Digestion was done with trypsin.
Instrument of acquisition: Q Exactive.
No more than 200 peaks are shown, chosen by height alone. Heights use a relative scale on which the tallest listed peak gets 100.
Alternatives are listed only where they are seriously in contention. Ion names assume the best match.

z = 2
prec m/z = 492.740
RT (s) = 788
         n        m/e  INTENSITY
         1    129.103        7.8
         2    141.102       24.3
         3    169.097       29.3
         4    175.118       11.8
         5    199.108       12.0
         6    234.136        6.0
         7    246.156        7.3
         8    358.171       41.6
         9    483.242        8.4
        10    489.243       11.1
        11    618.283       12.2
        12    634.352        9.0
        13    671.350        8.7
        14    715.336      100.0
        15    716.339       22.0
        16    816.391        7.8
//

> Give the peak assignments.
a(2)	141.102
b(2)	169.097
y(1)	175.118
internal-PT	199.108
y(2)	246.156
y(6)++	358.171
y(4)	489.243
y(5)	618.283
y(6)	715.336
y(6) M+1	716.339
y(7)	816.391

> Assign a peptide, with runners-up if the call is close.
APTPENEAR
Estimated probability: 0.99

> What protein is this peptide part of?
Allergen Asp f 15 (AFUA_2G12630, O60022, Aspergillus fumigatus), residues 20 to 28.